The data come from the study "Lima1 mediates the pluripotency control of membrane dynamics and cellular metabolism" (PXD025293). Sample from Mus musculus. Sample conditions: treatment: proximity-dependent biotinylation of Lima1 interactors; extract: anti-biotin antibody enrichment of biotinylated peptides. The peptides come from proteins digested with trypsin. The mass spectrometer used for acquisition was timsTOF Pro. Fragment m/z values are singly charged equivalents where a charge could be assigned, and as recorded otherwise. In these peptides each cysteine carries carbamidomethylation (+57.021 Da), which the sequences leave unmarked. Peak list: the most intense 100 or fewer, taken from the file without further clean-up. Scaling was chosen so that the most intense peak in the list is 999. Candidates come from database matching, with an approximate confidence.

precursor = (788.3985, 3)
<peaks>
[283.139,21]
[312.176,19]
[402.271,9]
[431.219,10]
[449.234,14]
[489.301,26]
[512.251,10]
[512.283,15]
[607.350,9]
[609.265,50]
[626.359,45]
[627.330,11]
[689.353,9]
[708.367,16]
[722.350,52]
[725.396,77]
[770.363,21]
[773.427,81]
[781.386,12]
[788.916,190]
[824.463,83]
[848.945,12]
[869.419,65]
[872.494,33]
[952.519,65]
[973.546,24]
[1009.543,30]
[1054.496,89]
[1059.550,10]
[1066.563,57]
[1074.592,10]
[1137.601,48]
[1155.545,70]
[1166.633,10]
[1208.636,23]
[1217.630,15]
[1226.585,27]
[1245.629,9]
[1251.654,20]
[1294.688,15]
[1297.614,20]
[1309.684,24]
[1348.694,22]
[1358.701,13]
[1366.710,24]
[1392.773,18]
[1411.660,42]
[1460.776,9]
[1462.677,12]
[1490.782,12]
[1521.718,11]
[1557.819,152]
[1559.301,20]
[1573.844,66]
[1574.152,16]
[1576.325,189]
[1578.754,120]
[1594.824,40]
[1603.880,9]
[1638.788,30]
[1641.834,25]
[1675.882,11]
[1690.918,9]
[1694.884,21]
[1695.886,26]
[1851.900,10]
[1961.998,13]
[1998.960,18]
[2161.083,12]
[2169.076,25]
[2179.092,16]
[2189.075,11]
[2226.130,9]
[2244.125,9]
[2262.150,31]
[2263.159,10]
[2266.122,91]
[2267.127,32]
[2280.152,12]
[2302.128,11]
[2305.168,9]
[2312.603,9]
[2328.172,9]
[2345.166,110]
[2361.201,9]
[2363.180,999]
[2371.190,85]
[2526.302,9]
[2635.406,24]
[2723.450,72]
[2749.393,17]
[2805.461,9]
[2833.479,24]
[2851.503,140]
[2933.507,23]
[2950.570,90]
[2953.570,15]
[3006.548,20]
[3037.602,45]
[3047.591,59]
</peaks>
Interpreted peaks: 312.176 y2 | 449.234 y3 | 512.283 b5 | 609.265 y4 | 708.367 b7-NH3 | 722.350 y5 | 725.396 b7 | 770.363 y14++ | 824.463 b8 | 869.419 y6 | 952.519 b9 | 1009.543 b10 | 1054.496 y8 | 1066.563 b11 | 1137.601 b12 | 1155.545 y9 | 1208.636 b13 | 1226.585 y10 | 1297.614 y11 | 1309.684 b14 | 1348.694 b15-H2O | 1366.710 b15 | 1411.660 y13 | 1521.718 y14-H2O | 1638.788 y15 | 1641.834 b17 | 1851.900 y17 | 1998.960 y18 | 2169.076 y20 | 2189.075 b21 | 2266.122 y21 | 2267.127 y21 isotope | 2363.180 p
Best match: PPGLFNVVQGGAATGQFLCHHR
Posterior probability: 0.99
Modified residues: only the fixed ones
Precursor error: -0.7 ppm
Matched intensity: 50%
Backbone bonds with an ion: 19 of 21
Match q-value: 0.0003
Taxon: Mus musculus
Neutral mass: 2362.174 Da
Termini: one end was not made by the enzyme